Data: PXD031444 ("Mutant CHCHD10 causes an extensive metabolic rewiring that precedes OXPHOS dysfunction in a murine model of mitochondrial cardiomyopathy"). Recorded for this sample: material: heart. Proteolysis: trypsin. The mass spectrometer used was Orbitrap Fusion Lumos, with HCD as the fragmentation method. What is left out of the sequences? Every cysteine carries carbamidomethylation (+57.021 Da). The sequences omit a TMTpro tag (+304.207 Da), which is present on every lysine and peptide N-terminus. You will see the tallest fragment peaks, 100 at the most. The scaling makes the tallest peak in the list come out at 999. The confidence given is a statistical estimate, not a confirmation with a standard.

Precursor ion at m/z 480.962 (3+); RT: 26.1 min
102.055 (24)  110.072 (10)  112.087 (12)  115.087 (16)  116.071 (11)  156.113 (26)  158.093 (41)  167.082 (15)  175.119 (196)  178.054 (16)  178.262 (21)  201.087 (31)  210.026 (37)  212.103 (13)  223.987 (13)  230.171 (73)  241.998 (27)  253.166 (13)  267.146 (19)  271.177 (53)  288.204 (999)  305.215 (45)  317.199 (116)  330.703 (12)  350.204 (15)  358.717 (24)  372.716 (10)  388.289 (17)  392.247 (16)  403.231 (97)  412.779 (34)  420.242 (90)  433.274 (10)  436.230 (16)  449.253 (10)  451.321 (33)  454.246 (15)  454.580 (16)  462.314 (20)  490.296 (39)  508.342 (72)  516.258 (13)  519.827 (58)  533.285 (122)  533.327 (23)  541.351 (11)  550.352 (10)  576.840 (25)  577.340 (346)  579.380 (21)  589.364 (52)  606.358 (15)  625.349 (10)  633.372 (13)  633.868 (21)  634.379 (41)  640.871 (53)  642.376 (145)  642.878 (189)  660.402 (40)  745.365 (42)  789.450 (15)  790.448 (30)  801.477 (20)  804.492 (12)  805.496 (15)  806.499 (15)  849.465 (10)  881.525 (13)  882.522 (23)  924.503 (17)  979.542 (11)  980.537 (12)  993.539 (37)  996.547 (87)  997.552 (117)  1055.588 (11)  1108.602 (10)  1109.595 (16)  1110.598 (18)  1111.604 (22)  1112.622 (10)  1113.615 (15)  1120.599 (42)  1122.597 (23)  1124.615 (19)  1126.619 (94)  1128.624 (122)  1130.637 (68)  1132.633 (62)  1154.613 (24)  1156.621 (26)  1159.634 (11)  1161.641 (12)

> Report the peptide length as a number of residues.
Residues: 7.

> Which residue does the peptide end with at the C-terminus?
Arginine (R).

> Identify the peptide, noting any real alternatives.
SKVDDLR, 0.95

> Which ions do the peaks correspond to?
y1	175.119
y2	288.204
y3	403.231
b1	392.247
b2(2+)	412.779
b3(2+)	462.314
b4(2+)	519.827
b5(2+)	577.340
y1-NH3	158.093
y2-NH3	271.177
immonium R-NH3	112.087
intact tag	305.215
Likely co-fragmented peptide: QGVAEAAGK [z=3] - y1 451.321, b2 490.296, y2 508.342, y3 579.380, b3 589.364, b4 660.402, b5 789.450